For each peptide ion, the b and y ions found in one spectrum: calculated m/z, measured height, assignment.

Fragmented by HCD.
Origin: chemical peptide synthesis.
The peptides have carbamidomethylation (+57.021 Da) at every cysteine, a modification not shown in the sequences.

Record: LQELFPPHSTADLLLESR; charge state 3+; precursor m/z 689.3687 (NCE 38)
175.1190 (int. 18) y1;
242.1499 (int. 50) b2;
262.1510 (int. 38) y2;
371.1925 (int. 29) b3;
391.1936 (int. 10) y3;
504.2776 (int. 13) y4;
617.3617 (int. 11) y5;
621.3279 (int. 40) y11^2+;
669.8542 (int. 22) y12^2+;
718.3806 (int. 100) y13^2+;
730.4457 (int. 37) y6;
845.4727 (int. 13) y7;
916.5098 (int. 16) y8;
1017.5575 (int. 26) y9;
1104.5895 (int. 58) y10;
1241.6484 (int. 23) y11;
1338.7012 (int. 41) y12;
1435.7540 (int. 14) y13

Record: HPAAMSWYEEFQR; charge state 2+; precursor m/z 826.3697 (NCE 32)
175.1190 (int. 23) y1;
235.1190 (int. 100) b2;
303.1775 (int. 4) y2;
306.1561 (int. 6) b3;
377.1932 (int. 4) b4;
450.2459 (int. 15) y3;
508.2337 (int. 3) b5;
579.2885 (int. 17) y4;
595.2657 (int. 4) b6;
708.3311 (int. 8) y5;
757.8403 (int. 12) y12^2+;
871.3945 (int. 26) y6;
944.4083 (int. 4) b8;
1057.4738 (int. 29) y7;
1144.5059 (int. 31) y8;
1275.5463 (int. 22) y9;
1346.5834 (int. 53) y10;
1417.6205 (int. 51) y11;
1514.6732 (int. 36) y12

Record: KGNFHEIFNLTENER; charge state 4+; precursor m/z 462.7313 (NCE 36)
175.1190 (int. 38) y1;
186.1237 (int. 2) b2;
292.6506 (int. 13) b5^2+;
304.1616 (int. 9) y2;
357.1719 (int. 54) b6^2+;
413.7140 (int. 35) b7^2+;
418.2045 (int. 52) y3;
447.2350 (int. 6) b4;
487.2481 (int. 20) b8^2+;
544.2696 (int. 29) b9^2+;
547.2471 (int. 100) y4;
584.2939 (int. 15) b5;
648.2947 (int. 63) y5;
713.3365 (int. 35) b6;
761.3788 (int. 2) y6;
826.4206 (int. 23) b7;
973.4890 (int. 10) b8;
1087.5320 (int. 7) b9